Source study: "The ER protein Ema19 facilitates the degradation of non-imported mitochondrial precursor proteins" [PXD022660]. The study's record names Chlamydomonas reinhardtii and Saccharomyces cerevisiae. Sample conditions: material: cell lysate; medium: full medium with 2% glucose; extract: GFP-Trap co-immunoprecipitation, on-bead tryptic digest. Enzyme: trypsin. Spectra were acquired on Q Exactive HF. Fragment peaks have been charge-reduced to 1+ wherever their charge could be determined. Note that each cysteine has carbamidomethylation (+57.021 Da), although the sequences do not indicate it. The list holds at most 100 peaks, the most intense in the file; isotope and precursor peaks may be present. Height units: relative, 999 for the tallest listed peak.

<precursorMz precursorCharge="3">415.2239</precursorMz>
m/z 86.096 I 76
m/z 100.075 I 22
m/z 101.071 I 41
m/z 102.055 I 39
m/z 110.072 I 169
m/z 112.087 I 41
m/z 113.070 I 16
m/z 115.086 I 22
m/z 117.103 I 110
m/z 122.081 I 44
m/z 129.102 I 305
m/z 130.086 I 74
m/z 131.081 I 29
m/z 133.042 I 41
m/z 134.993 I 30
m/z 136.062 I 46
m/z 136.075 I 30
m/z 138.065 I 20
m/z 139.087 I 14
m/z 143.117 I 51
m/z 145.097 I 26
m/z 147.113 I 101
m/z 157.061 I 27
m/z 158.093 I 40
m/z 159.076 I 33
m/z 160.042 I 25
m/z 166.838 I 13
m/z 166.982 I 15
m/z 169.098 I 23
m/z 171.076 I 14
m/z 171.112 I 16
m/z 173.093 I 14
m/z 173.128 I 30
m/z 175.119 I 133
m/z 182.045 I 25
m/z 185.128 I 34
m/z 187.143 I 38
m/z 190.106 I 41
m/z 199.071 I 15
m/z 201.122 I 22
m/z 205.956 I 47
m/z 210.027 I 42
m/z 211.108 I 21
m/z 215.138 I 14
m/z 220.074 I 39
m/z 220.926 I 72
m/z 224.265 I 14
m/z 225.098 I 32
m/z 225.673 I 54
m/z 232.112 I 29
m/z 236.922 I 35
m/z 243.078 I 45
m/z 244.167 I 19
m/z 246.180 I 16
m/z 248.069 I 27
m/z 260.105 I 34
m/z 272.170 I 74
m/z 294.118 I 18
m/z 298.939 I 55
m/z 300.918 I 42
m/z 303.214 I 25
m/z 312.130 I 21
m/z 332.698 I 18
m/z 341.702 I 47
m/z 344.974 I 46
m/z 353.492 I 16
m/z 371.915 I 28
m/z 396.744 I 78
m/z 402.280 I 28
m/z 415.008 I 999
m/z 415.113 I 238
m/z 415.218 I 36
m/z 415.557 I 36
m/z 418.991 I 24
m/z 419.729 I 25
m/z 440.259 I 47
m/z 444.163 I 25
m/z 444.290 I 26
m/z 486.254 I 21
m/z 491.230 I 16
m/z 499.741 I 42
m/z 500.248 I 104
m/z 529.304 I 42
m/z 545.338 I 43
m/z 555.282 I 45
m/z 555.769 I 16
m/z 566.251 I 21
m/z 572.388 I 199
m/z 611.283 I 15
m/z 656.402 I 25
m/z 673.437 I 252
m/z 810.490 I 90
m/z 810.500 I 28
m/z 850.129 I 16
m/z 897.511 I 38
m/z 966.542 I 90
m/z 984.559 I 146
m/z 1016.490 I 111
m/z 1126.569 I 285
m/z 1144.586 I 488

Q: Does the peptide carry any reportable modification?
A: No, there is none to report.

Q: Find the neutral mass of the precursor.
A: From (m/z − 1.00728) × 3 we get 1242.650 Da.

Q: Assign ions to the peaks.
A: {"147.113": "y1", "303.214": "y2", "402.280": "y3", "572.388": "y5", "673.437": "y6", "810.490": "y7", "897.511": "y8", "984.559": "y9", "1144.586": "y10", "260.105": "b2", "129.102": "y1-H2O", "130.086": "y1-NH3", "656.402": "y6-NH3", "396.744": "y7-H2O++", "440.259": "y8-H2O++", "966.542": "y9-H2O", "1126.569": "y10-H2O", "232.112": "a2", "131.081": "int(TG-CO)", "143.117": "int(GL-CO)", "159.076": "int(TG)", "171.112": "int(GL)", "220.074": "int(CS-CO)", "225.098": "int(SH)", "248.069": "int(CS)", "294.118": "int(SSH-H2O)", "312.130": "int(SSH)", "86.096": "imm(L/I)", "110.072": "imm(H)", "112.087": "imm(R-NH3)", "133.042": "imm(C(cam))"}

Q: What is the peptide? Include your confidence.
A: {"VCSSHTGLVRK": 0.99}

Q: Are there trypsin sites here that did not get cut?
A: The missed-cleavage count is 1, with no cut after R10.

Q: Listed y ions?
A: y1, y2, y3, y5, y6, y7, y8, y9 and y10.